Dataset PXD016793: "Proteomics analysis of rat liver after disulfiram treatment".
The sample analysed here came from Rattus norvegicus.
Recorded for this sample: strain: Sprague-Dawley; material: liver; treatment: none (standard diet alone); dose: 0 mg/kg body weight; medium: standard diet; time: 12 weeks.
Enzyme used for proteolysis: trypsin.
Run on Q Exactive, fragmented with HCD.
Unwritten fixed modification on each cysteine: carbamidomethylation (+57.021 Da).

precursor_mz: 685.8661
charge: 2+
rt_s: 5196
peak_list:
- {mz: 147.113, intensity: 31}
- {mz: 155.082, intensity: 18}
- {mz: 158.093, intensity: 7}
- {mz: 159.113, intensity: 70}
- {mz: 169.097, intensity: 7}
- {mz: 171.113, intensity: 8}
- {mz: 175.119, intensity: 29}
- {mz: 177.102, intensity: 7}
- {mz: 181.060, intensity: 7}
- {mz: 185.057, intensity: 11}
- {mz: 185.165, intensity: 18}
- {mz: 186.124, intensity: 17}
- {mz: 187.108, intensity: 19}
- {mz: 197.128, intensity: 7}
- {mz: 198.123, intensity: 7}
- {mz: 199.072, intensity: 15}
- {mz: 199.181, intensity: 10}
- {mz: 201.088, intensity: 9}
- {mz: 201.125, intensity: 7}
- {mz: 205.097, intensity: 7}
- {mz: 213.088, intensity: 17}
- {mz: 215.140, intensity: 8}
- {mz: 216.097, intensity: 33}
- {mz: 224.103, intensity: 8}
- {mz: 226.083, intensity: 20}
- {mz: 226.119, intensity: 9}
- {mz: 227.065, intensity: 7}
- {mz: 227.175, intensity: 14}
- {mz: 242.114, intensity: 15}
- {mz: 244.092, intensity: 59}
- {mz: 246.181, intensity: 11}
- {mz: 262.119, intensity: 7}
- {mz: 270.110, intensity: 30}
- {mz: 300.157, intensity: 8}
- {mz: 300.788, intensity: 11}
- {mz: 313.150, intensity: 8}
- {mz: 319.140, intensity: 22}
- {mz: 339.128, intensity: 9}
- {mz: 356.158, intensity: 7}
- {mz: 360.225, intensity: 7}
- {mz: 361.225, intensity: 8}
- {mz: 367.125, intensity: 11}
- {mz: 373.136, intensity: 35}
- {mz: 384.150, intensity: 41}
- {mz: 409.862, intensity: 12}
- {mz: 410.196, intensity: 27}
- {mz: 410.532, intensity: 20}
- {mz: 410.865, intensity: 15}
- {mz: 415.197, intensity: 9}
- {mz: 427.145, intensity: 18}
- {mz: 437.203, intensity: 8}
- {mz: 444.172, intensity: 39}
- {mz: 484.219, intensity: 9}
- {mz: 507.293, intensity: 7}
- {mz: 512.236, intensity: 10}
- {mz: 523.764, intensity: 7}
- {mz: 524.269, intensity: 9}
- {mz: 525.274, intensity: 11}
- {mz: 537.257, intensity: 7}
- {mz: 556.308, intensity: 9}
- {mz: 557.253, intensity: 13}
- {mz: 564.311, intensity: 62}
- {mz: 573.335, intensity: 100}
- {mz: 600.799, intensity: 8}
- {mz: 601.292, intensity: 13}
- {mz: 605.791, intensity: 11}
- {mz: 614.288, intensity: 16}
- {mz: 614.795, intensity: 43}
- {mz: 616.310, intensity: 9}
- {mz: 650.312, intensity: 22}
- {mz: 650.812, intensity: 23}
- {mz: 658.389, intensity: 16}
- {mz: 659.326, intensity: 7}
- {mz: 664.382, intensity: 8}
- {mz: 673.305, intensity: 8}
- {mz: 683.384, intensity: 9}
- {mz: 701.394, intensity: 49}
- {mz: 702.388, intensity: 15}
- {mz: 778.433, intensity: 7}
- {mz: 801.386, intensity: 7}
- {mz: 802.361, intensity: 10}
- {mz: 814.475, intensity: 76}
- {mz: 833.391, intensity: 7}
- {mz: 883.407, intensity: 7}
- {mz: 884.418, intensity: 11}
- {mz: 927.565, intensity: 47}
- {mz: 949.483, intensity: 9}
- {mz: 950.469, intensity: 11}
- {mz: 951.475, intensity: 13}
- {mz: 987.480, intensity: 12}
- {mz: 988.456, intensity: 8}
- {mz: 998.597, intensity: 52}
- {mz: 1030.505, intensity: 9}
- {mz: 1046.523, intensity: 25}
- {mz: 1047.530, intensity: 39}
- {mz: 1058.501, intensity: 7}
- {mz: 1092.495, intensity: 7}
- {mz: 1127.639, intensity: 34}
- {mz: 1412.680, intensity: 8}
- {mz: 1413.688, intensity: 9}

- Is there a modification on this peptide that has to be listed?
  No modification to report.

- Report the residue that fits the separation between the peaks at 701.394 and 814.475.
  Difference 113.081, in line with leucine or isoleucine (L/I) (residue mass 113.084).

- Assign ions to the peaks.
  175.119 is y1+; 573.335 is y5+; 701.394 is y6+; 814.475 is y7+; 927.565 is y8+; 998.597 is y9+; 1127.639 is y10+; 244.092 is b2+; 373.136 is b3+; 444.172 is b4+; 557.253 is b5+; 158.093 is y1-NH3+; 556.308 is y5-NH3+; 683.384 is y6-H2O+; 226.083 is b2-H2O+; 227.065 is b2-NH3+; 427.145 is b4-NH3+; 216.097 is a2+; 313.150 is int(QPS)

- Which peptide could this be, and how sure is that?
  NEEALLQPSLTR
Estimated confidence: 0.99
Other contenders: nothing close